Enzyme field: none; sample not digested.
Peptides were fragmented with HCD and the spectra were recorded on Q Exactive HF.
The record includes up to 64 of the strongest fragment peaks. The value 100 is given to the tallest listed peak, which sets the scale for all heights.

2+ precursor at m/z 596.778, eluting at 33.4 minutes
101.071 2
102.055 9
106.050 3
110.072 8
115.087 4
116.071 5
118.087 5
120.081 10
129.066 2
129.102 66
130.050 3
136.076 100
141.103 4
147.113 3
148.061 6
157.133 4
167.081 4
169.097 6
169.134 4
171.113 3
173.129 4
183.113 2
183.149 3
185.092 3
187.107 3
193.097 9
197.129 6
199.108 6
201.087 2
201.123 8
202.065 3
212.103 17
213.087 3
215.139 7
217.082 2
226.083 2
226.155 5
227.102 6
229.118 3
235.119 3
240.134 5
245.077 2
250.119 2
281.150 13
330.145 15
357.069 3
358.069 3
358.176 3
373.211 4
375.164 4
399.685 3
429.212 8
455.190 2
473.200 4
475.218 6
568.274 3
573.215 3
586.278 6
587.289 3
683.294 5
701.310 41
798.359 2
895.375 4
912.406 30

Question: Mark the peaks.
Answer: 118.087 is y1 +V; 281.150 is y2 +Y; 358.176 is b4; 473.200 is b5 +D; 586.278 is b6 +L; 701.310 is b7 +D; 798.359 is b8 +P; 399.685 is b8^2; 912.406 is b9 +N; 475.218 is y4-17; 169.097 is b2-17; 455.190 is b5-18; 568.274 is b6-18; 683.294 is b7-18; 895.375 is b9-17; 185.092 is int(DP-28); 201.123 is int(DL-28); 212.103 is int(PN); 213.087 is int(DP); 229.118 is int(DL); 375.164 is int(PNY); 136.076 is Imm-Y

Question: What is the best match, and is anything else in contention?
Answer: KGGDDLDPNYV 99%